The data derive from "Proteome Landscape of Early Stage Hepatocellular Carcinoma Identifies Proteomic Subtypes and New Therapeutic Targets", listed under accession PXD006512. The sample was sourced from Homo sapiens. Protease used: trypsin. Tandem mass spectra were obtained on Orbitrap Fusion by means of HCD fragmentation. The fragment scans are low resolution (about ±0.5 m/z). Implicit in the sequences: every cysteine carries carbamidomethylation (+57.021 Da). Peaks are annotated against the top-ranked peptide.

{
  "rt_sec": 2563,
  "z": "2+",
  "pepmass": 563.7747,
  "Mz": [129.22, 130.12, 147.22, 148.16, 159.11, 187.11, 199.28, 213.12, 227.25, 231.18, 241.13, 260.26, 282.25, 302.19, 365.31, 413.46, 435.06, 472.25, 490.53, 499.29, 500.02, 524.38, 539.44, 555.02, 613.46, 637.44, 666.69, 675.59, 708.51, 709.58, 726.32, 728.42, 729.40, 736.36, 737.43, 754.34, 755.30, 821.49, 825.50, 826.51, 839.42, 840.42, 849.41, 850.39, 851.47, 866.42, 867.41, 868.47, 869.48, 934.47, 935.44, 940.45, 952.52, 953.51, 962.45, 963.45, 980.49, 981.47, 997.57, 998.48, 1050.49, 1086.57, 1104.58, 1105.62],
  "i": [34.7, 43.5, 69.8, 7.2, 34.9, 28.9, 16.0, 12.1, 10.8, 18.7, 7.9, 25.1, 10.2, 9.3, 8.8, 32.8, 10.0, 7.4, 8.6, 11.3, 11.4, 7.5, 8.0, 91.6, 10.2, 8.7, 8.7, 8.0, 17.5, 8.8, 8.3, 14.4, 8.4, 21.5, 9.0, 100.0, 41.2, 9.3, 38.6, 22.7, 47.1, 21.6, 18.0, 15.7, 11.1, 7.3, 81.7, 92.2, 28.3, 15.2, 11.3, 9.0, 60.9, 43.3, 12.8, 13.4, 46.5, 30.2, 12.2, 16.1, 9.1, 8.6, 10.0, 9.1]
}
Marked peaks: [(147.22, "y1 +K"), (260.26, "y2 +I"), (524.38, "y4 +E[+21.9819]I"), (637.44, "y5 +L"), (708.51, "y6 +A"), (868.47, "y7 +C"), (435.06, "y7^2+"), (997.57, "y8 +E"), (499.29, "y8^2+"), (754.34, "b6"), (867.41, "b7 +I"), (980.49, "b8 +I"), (129.22, "y1-H2O"), (130.12, "y1-NH3"), (241.13, "b2-H2O"), (472.25, "b4-H2O"), (736.36, "b6-H2O"), (849.41, "b7-H2O"), (962.45, "b8-H2O"), (231.18, "a2"), (726.32, "a6"), (555.02, "p-H2O^2+"), (709.58, "y6 M+1"), (737.43, "b6-H2O M+1"), (755.30, "b6 M+1"), (869.48, "y7 M+1"), (981.47, "b8 M+1")]
Sequences that fit:
* EECALEIIK with a sodium ion in place of a proton (+21.982 Da); the site is not settled - good, 90%
Species: Homo sapiens
Precursor neutral mass: 1125.535 Da